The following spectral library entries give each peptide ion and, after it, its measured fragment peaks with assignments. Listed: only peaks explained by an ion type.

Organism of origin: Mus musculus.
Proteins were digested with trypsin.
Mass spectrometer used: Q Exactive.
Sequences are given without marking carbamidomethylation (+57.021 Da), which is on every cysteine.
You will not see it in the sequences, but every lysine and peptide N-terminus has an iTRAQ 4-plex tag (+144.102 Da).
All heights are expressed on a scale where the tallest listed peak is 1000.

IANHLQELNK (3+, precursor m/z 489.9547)
443.273   1000 b3
258.193   984 b1
145.108   746 tag ion
580.332   661 b4
110.071   624 Imm-H
291.215   547 y1
405.257   511 y2
290.670   500 b4^2+
552.338   414 a4
518.342   401 y3
758.416   365 y5-17
230.197   329 a1
647.385   320 y4
775.444   199 y5
411.240   161 b6^2+
629.373   124 y4-18
415.278   123 a3
563.307   113 b4-17
757.431   110 y5-18
347.212   105 b5^2+
475.763   92 b7^2+
379.221   82 y5-18^2+
888.531   80 y6
242.150   71 int LQ
693.417   64 b5
329.230   62 b2
258.108   56 int QE
282.155   53 b4-17^2+
101.071   52 Imm-Q
484.279   49 prec-17^3+
Confidence: very high

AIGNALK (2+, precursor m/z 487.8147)
291.215   1000 y1
646.401   674 y5
216.146   596 b1
404.299   501 y2
145.108   433 tag ion
759.485   430 y6
475.336   364 y3
571.332   284 b5
188.151   276 a1
500.295   270 b4
589.380   161 y4
329.230   155 b2
386.252   118 b3
243.108   111 int GNA
301.236   104 a2
479.303   89 prec-17^2+
356.192   78 int IGNA
684.420   66 b6
572.348   63 y4-17
629.376   59 y5-17
543.336   48 a5
274.187   47 y1-17
742.459   45 y6-17
478.808   40 prec-18^2+
472.300   40 a4
285.156   36 int IGN
172.071   33 int GN
Confidence: very high

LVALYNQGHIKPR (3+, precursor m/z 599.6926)
110.071   1000 Imm-H
145.108   848 tag ion
428.299   726 b3
136.076   589 Imm-Y
175.119   477 y1
541.384   420 b4
851.535   388 y6
258.193   356 b1
272.172   343 y2
657.455   339 y4
544.369   307 y3
284.197   204 int VAL
230.198   199 a1
357.262   193 b2
1093.635   193 y8
794.518   193 y5
1256.699   146 y9
397.760   126 y5^2+
979.597   123 y7
628.854   115 y9^2+
720.915   107 y11^2+
Confidence: very high

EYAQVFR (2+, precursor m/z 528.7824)
783.415   1000 y6
175.119   776 y1
636.311   618 b4
274.152   384 b1
508.252   372 b3
620.352   347 y5
120.081   340 Imm-F
246.157   324 a1
305.161   313 y2-17
145.108   280 tag ion
363.166   216 int YAQ
158.092   198 y1-17
437.215   194 b2
549.314   151 y4
200.103   150 int AQ
735.381   134 b5
608.317   127 a4
421.256   111 y3
322.187   105 y2
101.071   85 Imm-Q
136.076   84 Imm-Y
404.229   81 y3-17
299.171   69 int AQV
112.087   62 Imm-R-17
532.286   60 y4-17
480.258   53 a3
247.144   53 int VF
219.149   48 int VF-28
519.777   47 prec-18^2+
462.234   45 int YAQV
718.354   36 b5-17
409.220   36 a2
235.108   36 int YA
Confidence: very high

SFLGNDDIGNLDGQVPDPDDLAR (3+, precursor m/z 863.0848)
686.346   1000 y6
893.412   382 b7
898.426   376 y8
175.119   248 y1
474.266   237 y4
359.239   217 y3
379.210   158 b2
492.296   152 b3
778.379   138 b6
120.080   116 Imm-F
1177.556   106 b10
213.086   104 int PD
145.108   99 tag ion
1006.487   92 b8
328.112   90 int DPD
875.410   87 b7-18
185.092   76 int PD-28
464.296   76 a3
549.314   74 b4
229.118   68 int DI
158.092   65 y1-17
232.141   60 b1
186.087   60 int GQ
285.154   58 int LGN
1063.516   58 b9
589.289   58 y5
228.134   53 int NL
663.355   52 b5
246.155   50 y2
1159.550   50 b10-18
997.493   47 y9
301.114   47 int DGQ
197.128   43 int VP
101.070   42 Imm-Q
Confidence: very high